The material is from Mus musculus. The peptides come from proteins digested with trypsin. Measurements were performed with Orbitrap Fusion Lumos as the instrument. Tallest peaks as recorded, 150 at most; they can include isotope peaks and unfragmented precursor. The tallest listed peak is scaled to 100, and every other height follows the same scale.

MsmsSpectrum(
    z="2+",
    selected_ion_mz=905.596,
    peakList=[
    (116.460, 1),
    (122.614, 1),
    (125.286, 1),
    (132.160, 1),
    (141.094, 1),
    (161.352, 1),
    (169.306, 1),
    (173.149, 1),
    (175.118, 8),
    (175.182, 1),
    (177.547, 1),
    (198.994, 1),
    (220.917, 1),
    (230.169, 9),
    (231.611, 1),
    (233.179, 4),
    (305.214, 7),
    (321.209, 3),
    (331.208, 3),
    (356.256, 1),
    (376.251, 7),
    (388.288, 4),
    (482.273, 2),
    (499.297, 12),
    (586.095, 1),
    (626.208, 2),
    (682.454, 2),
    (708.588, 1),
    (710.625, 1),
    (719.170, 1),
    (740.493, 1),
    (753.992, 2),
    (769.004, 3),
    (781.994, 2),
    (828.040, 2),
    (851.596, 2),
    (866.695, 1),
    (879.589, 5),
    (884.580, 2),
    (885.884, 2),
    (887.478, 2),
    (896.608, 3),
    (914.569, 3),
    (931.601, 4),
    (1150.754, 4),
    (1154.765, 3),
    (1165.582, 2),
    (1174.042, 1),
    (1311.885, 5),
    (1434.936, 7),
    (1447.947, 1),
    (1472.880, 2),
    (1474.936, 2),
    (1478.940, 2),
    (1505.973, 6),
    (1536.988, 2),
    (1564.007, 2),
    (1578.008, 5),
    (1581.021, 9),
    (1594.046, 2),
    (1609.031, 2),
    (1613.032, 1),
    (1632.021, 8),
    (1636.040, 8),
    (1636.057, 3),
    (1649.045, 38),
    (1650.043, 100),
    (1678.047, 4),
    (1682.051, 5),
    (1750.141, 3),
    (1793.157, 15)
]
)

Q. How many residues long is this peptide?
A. Residue count: 9.

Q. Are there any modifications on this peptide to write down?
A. Yes, it has a TMTpro tag on the N-terminus, a TMTpro tag on K3 and a TMTpro tag on K4.

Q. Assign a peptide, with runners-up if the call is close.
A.
1. [+304.2071]-AAK[+304.2071]K[+304.2071]PAGVR (prob. 99%)

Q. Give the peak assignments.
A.
m/z 175.118: y1
m/z 305.214: whole tag
m/z 331.208: y3
m/z 376.251: b1
m/z 482.273: y5-NH3
m/z 499.297: y5
m/z 682.454: y7^2
m/z 740.493: b6^2
m/z 769.004: b7^2
m/z 851.596: a3
m/z 879.589: b3
m/z 914.569: y6-NH3
m/z 931.601: y6
m/z 1311.885: b4
m/z 1434.936: y8
m/z 1536.988: b7
m/z 1636.057: b8

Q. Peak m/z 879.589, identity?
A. m/z 879.589 is assigned as b3, that is, the first 3 residues (AAK), charge 1+.

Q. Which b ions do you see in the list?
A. b1, b3, b4, b6, b7 and b8.